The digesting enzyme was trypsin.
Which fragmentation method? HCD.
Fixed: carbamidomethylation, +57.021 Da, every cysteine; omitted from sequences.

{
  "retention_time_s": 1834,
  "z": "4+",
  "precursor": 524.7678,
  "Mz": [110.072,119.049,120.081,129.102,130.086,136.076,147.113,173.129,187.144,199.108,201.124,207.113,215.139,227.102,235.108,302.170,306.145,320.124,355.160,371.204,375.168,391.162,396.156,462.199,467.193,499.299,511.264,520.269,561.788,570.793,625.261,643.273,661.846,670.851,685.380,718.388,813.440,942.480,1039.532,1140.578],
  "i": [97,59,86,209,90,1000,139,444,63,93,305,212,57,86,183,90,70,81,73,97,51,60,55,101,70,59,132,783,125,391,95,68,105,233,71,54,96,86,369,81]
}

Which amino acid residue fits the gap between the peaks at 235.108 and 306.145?
Measured gap 71.037 versus residue mass 71.037: a match to alanine (A).

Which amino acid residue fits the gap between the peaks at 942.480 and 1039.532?
Peak-to-peak difference 97.052; matches proline (P), residue mass 97.053.

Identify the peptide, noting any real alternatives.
{"YAASSYLSLTPEQWKSHK": "high, 99%"}

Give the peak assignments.
110.072 [immonium H]; 129.102 [y1-H2O]; 130.086 [y1-NH3]; 136.076 [immonium Y]; 147.113 [y1]; 173.129 [int(LS-CO)]; 187.144 [int(LT-CO)]; 199.108 [int(TP)]; 201.124 [int(LS)]; 207.113 [a2]; 215.139 [int(LT)]; 227.102 [int(PE)]; 235.108 [b2]; 302.170 [int(SLT)]; 306.145 [b3]; 355.160 [int(PEQ)]; 371.204 [y3]; 375.168 [b4-H2O]; 462.199 [b5-H2O]; 499.299 [y4]; 511.264 [y8-H2O++]; 520.269 [y8++]; 561.788 [y9-H2O++]; 570.793 [y9++]; 625.261 [b6-H2O]; 643.273 [b6]; 661.846 [y11-H2O++]; 670.851 [y11++]; 685.380 [y5]; 718.388 [y12-H2O++]; 813.440 [y6]; 942.480 [y7]; 1039.532 [y8]; 1140.578 [y9]